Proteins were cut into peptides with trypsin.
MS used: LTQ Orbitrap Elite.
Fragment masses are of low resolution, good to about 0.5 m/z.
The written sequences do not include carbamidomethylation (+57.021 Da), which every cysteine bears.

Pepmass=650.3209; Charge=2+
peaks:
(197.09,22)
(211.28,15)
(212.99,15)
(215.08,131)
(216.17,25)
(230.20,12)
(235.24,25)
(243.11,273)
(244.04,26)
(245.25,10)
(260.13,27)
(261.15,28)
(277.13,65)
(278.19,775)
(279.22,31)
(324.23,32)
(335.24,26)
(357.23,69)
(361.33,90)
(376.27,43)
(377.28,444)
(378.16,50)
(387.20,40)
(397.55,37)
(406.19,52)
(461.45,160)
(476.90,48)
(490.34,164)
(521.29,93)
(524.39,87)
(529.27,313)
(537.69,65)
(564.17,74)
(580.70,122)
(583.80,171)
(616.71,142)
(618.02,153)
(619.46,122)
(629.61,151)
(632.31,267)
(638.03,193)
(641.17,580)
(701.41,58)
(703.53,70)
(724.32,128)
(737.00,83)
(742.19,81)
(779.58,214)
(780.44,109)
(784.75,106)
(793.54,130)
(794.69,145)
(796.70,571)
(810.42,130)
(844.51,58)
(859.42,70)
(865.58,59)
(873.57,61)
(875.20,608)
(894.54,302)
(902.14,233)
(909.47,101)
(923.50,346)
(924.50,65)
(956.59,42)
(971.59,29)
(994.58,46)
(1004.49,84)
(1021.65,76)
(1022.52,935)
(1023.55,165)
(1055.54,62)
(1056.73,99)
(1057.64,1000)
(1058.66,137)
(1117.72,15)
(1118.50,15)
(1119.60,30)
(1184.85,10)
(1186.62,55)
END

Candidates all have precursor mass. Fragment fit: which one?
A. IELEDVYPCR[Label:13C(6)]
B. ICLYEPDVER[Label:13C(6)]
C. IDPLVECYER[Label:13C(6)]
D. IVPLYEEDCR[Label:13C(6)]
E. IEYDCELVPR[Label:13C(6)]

E fits best. The counts of b and y ions that match are 5 for A, 4 for B, 2 for C, 5 for D and 16 for E.

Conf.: 99%
Ion assignments: 215.08 is a2+, 243.11 is b2+, 261.15 is y2-NH3+, 278.19 is y2+, 377.28 is y3+, 406.19 is b3+, 490.34 is y4+, 521.29 is b4+, 529.27 is y8++, 619.46 is y5+, 641.17 is prec-H2O++, 779.58 is y6+, 780.44 is y6+ isotope, 810.42 is b6+, 894.54 is y7+, 923.50 is b7+, 924.50 is b7+ isotope, 994.58 is a8+, 1004.49 is b8-H2O+, 1022.52 is b8+, 1023.55 is b8+ isotope, 1057.64 is y8+, 1058.66 is y8+ isotope, 1119.60 is b9+, 1186.62 is y9+